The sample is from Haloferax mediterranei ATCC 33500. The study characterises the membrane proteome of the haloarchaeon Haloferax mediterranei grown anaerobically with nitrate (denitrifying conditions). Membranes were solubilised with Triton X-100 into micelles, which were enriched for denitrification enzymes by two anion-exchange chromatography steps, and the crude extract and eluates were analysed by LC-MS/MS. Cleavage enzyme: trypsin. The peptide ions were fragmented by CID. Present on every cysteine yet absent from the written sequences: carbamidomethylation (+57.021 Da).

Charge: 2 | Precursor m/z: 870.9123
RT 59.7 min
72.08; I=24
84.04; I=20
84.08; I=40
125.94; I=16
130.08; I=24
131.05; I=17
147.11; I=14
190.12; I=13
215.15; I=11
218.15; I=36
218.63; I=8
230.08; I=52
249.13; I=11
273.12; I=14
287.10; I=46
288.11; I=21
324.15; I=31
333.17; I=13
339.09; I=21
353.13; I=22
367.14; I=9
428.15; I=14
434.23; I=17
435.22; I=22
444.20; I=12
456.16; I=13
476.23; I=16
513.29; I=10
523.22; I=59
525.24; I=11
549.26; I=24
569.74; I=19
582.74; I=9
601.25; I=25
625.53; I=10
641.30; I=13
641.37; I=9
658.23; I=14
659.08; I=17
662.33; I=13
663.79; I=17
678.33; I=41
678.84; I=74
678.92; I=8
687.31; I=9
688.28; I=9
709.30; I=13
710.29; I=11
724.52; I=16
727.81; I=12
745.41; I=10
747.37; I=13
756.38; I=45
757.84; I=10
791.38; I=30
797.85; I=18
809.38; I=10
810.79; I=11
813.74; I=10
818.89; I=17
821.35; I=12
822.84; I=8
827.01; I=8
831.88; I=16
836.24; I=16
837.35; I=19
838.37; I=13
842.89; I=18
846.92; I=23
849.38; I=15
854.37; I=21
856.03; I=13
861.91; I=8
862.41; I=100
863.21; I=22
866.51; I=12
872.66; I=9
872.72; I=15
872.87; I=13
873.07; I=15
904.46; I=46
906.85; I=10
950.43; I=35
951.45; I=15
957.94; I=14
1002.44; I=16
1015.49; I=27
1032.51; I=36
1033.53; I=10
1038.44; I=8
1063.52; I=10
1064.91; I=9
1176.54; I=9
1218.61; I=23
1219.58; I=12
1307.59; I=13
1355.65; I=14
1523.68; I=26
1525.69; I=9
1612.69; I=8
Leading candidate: NDGVHWQIIEDTDAK, 99%
Monoisotopic mass: 1739.8115 Da | Intensity explained: 48% | Cleavages seen: 13 of 14 | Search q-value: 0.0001
Explained peaks: V immonium 72.08 | E-H2O immonium 84.04 | K-NH3 immonium 84.08 | y1-NH3 130.08 | y1 147.11 | y2 218.15 | b2 230.08 | b3 287.10 | internal HW 324.15 | y3 333.17 | y4 434.23 | b5 523.22 | y5 549.26 | y11++ 678.33 | b6 709.30 | y13-H2O++ 747.37 | y13++ 756.38 | y7 791.38 | b14++ 797.85 | b7 837.35 | parent-H2O++ 861.91 | parent-NH3++ 862.41 | y8 904.46 | b8 950.43 | y9-NH3 1015.49 | y9 1032.51 | b9 1063.52 | y10 1218.61 | b11 1307.59 | y11 1355.65 | b13 1523.68